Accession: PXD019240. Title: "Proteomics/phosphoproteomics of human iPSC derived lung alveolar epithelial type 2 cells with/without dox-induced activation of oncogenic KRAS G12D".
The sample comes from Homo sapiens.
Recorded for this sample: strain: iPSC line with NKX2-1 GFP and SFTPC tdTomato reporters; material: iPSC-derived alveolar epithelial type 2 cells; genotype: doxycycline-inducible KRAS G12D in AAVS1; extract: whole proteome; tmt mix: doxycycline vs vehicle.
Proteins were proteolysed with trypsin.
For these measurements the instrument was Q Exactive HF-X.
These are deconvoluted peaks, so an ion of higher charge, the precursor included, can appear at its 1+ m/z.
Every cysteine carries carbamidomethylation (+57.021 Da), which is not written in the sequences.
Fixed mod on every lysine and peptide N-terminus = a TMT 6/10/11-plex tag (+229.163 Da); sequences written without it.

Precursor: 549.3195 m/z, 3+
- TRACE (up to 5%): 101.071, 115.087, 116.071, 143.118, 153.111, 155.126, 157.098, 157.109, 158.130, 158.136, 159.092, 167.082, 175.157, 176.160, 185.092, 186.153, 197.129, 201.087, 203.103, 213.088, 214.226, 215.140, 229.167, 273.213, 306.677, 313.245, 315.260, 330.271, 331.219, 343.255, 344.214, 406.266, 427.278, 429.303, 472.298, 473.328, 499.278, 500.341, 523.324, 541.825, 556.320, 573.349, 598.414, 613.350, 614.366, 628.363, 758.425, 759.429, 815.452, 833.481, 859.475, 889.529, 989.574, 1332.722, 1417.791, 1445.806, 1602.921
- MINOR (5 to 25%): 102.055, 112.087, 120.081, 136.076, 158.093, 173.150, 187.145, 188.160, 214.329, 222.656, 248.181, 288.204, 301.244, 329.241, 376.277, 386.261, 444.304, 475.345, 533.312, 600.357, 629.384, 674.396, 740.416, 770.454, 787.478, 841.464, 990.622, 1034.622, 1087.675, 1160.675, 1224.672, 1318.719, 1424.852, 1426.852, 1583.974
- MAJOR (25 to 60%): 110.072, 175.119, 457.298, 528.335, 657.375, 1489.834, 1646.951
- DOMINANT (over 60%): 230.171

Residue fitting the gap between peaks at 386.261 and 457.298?
With a residue mass of 71.037, alanine (A) matches the gap of 71.037.

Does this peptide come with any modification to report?
No, nothing to report.

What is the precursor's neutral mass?
The calculation (m/z − 1.00728) × 3 returns 1644.937 Da.

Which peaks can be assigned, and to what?
175.119 y1 +R, 331.219 y2 +R, 444.304 y3 +L, 222.656 y3++, 573.349 y4 +E, 674.396 y5 +T, 787.478 y6 +L, 989.574 y8 +TT, 329.241 b1 +V, 386.261 b2 +G, 457.298 b3 +A, 528.335 b4 +A, 657.375 b5 +E, 758.425 b6 +T, 859.475 b7 +T, 157.109 y1-H2O, 158.093 y1-NH3, 427.278 y3-NH3, 556.320 y4-NH3, 770.454 y6-NH3, 740.416 b6-H2O, 841.464 b7-H2O, 301.244 a1, 429.303 a3, 500.341 a4, 629.384 a5, 102.055 Imm-E, 112.087 Imm-R-NH3, 230.171 cleaved tag

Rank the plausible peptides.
{"VGAAETTLTELRR": 0.99}

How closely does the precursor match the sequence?
Since the calculated m/z is 549.3193, the error works out to +0.3 ppm.

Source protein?
Keratin, type I cytoskeletal 18 (KRT18, P05783), residues 289 to 301.

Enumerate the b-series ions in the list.
b1, b2, b3, b4, b5, b6 and b7.